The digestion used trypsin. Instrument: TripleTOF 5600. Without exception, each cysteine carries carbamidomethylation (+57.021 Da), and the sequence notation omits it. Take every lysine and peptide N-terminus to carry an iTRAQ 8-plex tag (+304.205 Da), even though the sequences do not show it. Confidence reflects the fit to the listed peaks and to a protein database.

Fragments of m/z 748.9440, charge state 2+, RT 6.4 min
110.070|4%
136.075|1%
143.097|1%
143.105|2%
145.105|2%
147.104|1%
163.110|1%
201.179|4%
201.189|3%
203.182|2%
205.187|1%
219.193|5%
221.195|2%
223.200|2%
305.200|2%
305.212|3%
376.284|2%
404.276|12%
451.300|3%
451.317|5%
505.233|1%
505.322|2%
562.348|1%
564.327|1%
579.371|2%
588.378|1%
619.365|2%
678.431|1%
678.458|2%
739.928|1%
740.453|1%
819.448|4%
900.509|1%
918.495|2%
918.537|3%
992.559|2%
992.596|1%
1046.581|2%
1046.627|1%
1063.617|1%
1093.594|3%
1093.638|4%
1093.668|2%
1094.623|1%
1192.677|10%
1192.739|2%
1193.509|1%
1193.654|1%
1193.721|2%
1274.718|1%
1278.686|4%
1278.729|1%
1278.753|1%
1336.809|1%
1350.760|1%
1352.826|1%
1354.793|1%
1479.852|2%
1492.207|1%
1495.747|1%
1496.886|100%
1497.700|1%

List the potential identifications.
VTNEAVQK
Conf.: 0.99

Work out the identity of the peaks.
intact tag at 305.21; a1 at 376.28; b1 at 404.28; y1 at 451.32; b2 at 505.32; y2-NH3 at 562.35; y2 at 579.37; b3 at 619.37; y3 at 678.46; precursor-H2O++ at 739.93; b5 at 819.45; b6-H2O at 900.51; b6 at 918.54; y6 at 992.56; b7 at 1046.58; y7 at 1093.59; precursor at 1496.89

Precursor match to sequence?
The m/z calculates to 748.9483, so the error is -5.7 ppm.

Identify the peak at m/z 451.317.
The signal at m/z 451.317 corresponds to y1, namely the last residue (K), charge 1+.

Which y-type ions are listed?
y1, y2, y3, y6 and y7.